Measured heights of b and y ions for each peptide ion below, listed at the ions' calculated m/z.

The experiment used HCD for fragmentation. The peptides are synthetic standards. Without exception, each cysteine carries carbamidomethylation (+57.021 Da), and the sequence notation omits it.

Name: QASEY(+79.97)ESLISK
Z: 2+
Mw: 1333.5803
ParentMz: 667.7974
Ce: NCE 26
masses: [234.145, 568.250, 1135.492, 919.417, 347.229, 676.388, 200.103, 547.345, 524.734, 1048.460, 147.113, 1206.529, 460.313, 287.135, 603.768, 416.178]
heights: [100, 92, 82, 70, 44, 40, 35, 26, 25, 23, 21, 15, 8, 3, 3, 2]
assignment: ["y2", "y9(2+)", "y9", "y7", "y3", "y6", "b2", "y5", "y8(2+)", "y8", "y1", "y10", "y4", "b3", "y10(2+)", "b4"]

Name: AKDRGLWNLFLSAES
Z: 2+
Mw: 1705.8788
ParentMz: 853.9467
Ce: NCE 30
masses: [601.327, 657.870, 527.793, 1201.648, 701.385, 1054.579, 1314.732, 801.425, 736.904, 528.289, 941.495, 827.452, 235.092, 641.373, 393.162, 506.246, 471.251, 1472.801, 306.130, 653.314, 200.139, 1401.764, 315.166, 766.398, 106.050]
heights: [100, 70, 69, 53, 48, 48, 45, 39, 32, 26, 25, 22, 21, 19, 18, 18, 16, 10, 9, 9, 8, 8, 4, 3, 2]
assignment: ["b10(2+)", "b11(2+)", "b9(2+)", "b10", "b12(2+)", "b9", "b11", "b14(2+)", "b13(2+)", "b5", "b8", "b7", "y2", "b6", "y4", "y5", "b8(2+)", "b13", "y3", "y6", "b2", "b12", "b3", "y7", "y1"]

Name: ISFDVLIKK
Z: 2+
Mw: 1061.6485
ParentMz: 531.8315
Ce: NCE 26
masses: [949.572, 862.540, 475.289, 201.123, 431.773, 715.471, 600.444, 275.208, 501.376, 147.113, 675.371, 463.219, 388.292, 562.287, 788.455]
heights: [100, 96, 62, 48, 46, 28, 20, 15, 14, 13, 10, 9, 8, 8, 4]
assignment: ["y8", "y7", "y8(2+)", "b2", "y7(2+)", "y6", "y5", "y2", "y4", "y1", "b6", "b4", "y3", "b5", "b7"]

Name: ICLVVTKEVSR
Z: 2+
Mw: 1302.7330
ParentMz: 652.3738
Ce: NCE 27
masses: [818.473, 595.832, 1030.625, 917.541, 274.122, 387.206, 719.405, 515.816, 486.274, 175.119, 490.262, 618.357, 361.219, 459.274]
heights: [100, 95, 82, 81, 80, 78, 57, 42, 34, 19, 18, 17, 6, 5]
assignment: ["y7", "y10(2+)", "y9", "y8", "b2", "b3", "y6", "y9(2+)", "b4", "y1", "y4", "y5", "y3", "y8(2+)"]

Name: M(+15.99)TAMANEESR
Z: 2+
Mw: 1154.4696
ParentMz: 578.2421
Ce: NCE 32
masses: [836.357, 705.316, 907.394, 249.090, 634.279, 320.127, 1008.441, 520.236, 175.119, 262.151]
heights: [100, 98, 92, 91, 38, 27, 20, 19, 18, 9]
assignment: ["y7", "y6", "y8", "b2", "y5", "b3", "y9", "y4", "y1", "y2"]

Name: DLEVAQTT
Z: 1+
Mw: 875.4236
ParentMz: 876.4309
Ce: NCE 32
masses: [358.161, 229.118, 457.229, 528.266, 221.113, 349.172, 120.066, 656.325, 757.373, 761.404]
heights: [100, 52, 30, 14, 7, 6, 5, 3, 2, 2]
assignment: ["b3", "b2", "b4", "b5", "y2", "y3", "y1", "b6", "b7", "y7"]

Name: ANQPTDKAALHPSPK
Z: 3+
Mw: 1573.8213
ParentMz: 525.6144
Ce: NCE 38
masses: [244.166, 428.250, 186.087, 820.468, 631.349, 565.309, 749.430, 331.198, 314.146, 147.113, 678.393, 582.822, 948.562, 1063.589, 283.158, 474.785, 1164.637, 532.298, 410.737, 897.442, 375.219, 826.405, 1261.690]
heights: [100, 75, 40, 37, 31, 24, 24, 22, 17, 14, 14, 9, 9, 9, 8, 8, 8, 7, 4, 3, 2, 2, 2]
assignment: ["y2", "y4", "b2", "y8", "y12(2+)", "y5", "y7", "y3", "b3", "y1", "y6", "y11(2+)", "y9", "y10", "y5(2+)", "y9(2+)", "y11", "y10(2+)", "y8(2+)", "b9", "y7(2+)", "b8", "y12"]

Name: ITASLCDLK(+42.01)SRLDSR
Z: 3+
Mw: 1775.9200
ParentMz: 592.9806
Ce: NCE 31
masses: [781.901, 262.151, 832.425, 746.383, 646.323, 702.867, 215.139, 508.796, 566.309, 175.119, 373.208, 452.254, 377.178]
heights: [100, 62, 56, 46, 35, 20, 17, 17, 8, 3, 2, 2, 1]
assignment: ["y13(2+)", "y2", "y14(2+)", "y12(2+)", "b6", "y11(2+)", "b2", "y8(2+)", "y9(2+)", "y1", "b4", "y7(2+)", "y3"]

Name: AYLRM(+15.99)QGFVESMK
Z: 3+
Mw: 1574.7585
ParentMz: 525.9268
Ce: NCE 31
masses: [671.336, 593.296, 235.108, 614.794, 752.868, 147.113, 365.185, 494.228, 797.386, 740.365, 278.153, 836.408, 418.708, 983.477, 504.293, 252.650, 925.445]
heights: [100, 24, 22, 22, 22, 18, 16, 16, 12, 11, 7, 6, 4, 3, 2, 1, 1]
assignment: ["y11(2+)", "y5", "b2", "y10(2+)", "y12(2+)", "y1", "y3", "y4", "y7", "y6", "y2", "b7", "b7(2+)", "b8", "b4", "b4(2+)", "y8"]

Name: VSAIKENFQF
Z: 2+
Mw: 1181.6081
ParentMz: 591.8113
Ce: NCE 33
masses: [166.086, 187.108, 742.409, 889.478, 812.394, 258.145, 294.145, 996.515, 1083.547, 371.229, 925.478, 628.366]
heights: [100, 44, 24, 24, 18, 14, 13, 13, 13, 10, 9, 7]
assignment: ["y1", "b2", "b7", "b8", "y6", "b3", "y2", "y8", "y9", "b4", "y7", "b6"]

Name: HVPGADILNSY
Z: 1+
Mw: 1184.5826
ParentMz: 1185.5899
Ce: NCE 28
masses: [949.463, 237.135, 690.357, 803.441, 917.484, 577.273, 1004.516, 1048.531, 462.246]
heights: [100, 6, 6, 5, 5, 4, 4, 4, 2]
assignment: ["y9", "b2", "b7", "b8", "b9", "b6", "b10", "y10", "b5"]

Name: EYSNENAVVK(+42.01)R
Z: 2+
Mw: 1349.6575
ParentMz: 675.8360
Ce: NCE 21
masses: [444.293, 345.224, 728.441, 543.361, 1058.559, 614.398, 529.783, 857.484, 175.119, 293.113, 971.527, 623.231, 907.379, 611.315, 808.311, 1006.448, 486.267, 380.145, 494.188, 737.274, 1176.553]
heights: [100, 61, 57, 56, 38, 34, 26, 21, 16, 16, 14, 12, 11, 8, 8, 7, 6, 4, 4, 4, 4]
assignment: ["y3", "y2", "y6", "y4", "y9", "y5", "y9(2+)", "y7", "y1", "b2", "y8", "b5", "b8", "y10(2+)", "b7", "b9", "y8(2+)", "b3", "b4", "b6", "b10"]

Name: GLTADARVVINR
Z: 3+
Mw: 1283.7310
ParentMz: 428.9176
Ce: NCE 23
masses: [557.820, 507.296, 414.264, 471.778, 171.113, 272.160, 402.246]
heights: [100, 20, 19, 12, 8, 2, 2]
assignment: ["y10(2+)", "y9(2+)", "y7(2+)", "y8(2+)", "b2", "b3", "y3"]

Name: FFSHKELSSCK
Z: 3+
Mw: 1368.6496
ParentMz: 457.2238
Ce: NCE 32
masses: [538.264, 611.798, 494.748, 851.429, 723.334, 481.208, 594.292, 307.143, 394.175, 147.113, 295.144, 426.218, 988.488, 647.330, 776.373, 388.690, 1075.520, 519.235]
heights: [100, 79, 74, 68, 55, 48, 38, 30, 23, 20, 10, 6, 5, 3, 3, 2, 2, 1]
assignment: ["y9(2+)", "y10(2+)", "y8(2+)", "y7", "y6", "y4", "y5", "y2", "y3", "y1", "b2", "y7(2+)", "y8", "b5", "b6", "b6(2+)", "y9", "b4"]